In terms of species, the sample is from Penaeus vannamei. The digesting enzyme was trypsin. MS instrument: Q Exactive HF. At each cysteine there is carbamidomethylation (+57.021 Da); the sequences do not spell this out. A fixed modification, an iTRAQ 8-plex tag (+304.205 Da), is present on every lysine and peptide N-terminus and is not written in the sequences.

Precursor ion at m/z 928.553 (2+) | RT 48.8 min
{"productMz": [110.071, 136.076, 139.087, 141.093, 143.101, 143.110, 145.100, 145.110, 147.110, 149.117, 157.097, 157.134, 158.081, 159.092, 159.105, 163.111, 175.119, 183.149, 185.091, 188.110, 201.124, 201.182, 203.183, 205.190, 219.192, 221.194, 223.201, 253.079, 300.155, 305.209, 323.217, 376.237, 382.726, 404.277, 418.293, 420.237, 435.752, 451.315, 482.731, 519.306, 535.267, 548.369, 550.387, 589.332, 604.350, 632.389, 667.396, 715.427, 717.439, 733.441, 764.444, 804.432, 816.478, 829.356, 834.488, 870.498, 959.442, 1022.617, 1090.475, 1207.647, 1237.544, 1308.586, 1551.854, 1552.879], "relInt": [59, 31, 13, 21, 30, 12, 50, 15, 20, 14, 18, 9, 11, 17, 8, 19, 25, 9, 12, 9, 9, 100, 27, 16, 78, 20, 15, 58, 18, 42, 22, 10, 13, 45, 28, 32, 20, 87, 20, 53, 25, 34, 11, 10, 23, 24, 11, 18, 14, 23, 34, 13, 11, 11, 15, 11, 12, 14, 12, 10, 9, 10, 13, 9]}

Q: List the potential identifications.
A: {"VDLTTPFEVVK": "secure"}

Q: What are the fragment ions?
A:
internal TTP 300.155
tag ion 305.209
b1 404.277
y1 451.315
b2 519.306
y2 550.387
y8-NH3++ 604.350
b3 632.389
b4-H2O 715.427
b4 733.441
b5-H2O 816.478
b5 834.488
y6 1022.617
b8 1207.647
Looks chimeric with: DDYFNMFAPK/2 at m/z 928.48, with b2 535.267, y2 548.369, b5 959.442, b6 1090.475, b7 1237.544, b8 1308.586